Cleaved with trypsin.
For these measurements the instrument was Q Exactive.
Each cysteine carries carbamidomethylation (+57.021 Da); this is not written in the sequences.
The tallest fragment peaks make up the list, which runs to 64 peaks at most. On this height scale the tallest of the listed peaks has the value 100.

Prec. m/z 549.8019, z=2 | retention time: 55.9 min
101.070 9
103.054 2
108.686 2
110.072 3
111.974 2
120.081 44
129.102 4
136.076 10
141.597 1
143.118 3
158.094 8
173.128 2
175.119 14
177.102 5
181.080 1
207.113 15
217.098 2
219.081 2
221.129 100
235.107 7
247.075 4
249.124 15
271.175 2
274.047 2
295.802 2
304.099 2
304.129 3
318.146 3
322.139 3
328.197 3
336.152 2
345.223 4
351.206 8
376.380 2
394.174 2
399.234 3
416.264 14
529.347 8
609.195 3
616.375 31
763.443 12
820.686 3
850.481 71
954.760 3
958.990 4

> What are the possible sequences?
1. TFSFSIAGLR, probability 99%

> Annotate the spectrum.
{"175.119": "y1+", "345.223": "y3+", "416.264": "y4+", "529.347": "y5+", "616.375": "y6+", "763.443": "y7+", "850.481": "y8+", "249.124": "b2+", "336.152": "b3+", "158.094": "y1-NH3+", "271.175": "y2-NH3+", "328.197": "y3-NH3+", "399.234": "y4-NH3+", "318.146": "b3-H2O+", "221.129": "a2+", "207.113": "FS-CO internal", "217.098": "FS-H2O internal", "235.107": "FS internal", "304.129": "SFS-H2O internal", "322.139": "SFS internal", "120.081": "immonium F"}

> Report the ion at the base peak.
m/z 221.129, ion a2+, the first 2 residues (TF), charge 1+, minus CO.